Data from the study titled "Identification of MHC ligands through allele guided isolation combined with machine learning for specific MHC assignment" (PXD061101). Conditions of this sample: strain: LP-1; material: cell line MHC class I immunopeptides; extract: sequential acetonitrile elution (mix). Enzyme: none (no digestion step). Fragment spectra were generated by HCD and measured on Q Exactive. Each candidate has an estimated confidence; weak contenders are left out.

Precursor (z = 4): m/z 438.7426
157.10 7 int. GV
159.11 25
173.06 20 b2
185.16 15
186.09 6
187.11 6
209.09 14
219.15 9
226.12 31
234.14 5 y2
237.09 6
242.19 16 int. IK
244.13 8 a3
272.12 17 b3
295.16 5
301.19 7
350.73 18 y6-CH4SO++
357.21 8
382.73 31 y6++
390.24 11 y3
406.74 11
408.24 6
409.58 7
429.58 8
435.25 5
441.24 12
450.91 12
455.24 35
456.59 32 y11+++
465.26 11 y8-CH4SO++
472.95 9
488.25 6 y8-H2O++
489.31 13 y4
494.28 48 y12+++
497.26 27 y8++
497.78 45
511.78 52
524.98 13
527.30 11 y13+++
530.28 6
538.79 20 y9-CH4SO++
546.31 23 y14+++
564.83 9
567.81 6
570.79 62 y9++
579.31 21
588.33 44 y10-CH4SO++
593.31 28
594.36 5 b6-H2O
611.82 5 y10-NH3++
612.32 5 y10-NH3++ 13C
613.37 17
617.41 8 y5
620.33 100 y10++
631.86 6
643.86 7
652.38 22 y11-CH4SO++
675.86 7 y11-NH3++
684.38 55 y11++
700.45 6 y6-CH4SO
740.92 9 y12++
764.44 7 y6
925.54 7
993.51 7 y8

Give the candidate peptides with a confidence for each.
DGVIKVFNDM(ox)KVRKS
Reliability: 99%
Next best: none

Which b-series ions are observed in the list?
b2 and b3.